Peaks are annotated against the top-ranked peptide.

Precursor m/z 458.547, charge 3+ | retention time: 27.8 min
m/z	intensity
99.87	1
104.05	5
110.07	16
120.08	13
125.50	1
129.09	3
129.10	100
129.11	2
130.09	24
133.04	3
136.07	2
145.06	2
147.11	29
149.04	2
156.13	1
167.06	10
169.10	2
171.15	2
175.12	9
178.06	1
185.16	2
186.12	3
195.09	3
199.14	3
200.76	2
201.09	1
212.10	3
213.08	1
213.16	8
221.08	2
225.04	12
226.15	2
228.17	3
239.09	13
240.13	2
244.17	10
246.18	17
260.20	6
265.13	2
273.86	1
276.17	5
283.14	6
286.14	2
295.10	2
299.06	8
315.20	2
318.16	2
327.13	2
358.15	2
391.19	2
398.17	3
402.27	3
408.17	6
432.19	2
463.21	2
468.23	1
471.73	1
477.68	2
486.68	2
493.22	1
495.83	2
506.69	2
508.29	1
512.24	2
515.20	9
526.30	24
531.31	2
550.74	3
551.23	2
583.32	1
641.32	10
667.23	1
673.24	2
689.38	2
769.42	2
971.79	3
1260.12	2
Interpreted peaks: y(1) = 147.11, y(2) = 246.18, y(4) = 402.27, y(5) = 531.31, y(8)^2+ = 471.73, b(4) = 432.19, b(8)^2+ = 486.68, b(9)^2+ = 515.20, y(1)-H2O = 129.10, y(1)-NH3 = 130.09, y(2)-H2O = 228.17, y(8)-NH3^2+ = 463.21, b(3)-H2O = 283.14, b(8)-H2O^2+ = 477.68, b(9)-NH3^2+ = 506.69, a(2) = 145.06, EGV internal = 286.14, M immonium = 104.05, H immonium = 110.07, C(cam) immonium = 133.04
Top candidate: N[Deamidated]GKMNC[Carbamidomethyl]HEGVVK 95%
Chemical formula: C55H92N18O19S2; Matched intensity: 51%; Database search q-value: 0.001; Protein match: Ribonuclease 4 (RNASE4, P34096); Location: 94-105; Taxon: Homo sapiens; Order not shown by the fragments: N1-M4, N5-H7

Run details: The biological material was derived from Homo sapiens. Conditions of this sample: material: cartilage tissue; clinical group: osteoarthritis; extract: tryptic peptide digest. Proteolytic enzyme: trypsin. Instrument used: Q Exactive. Fragmentation used: HCD.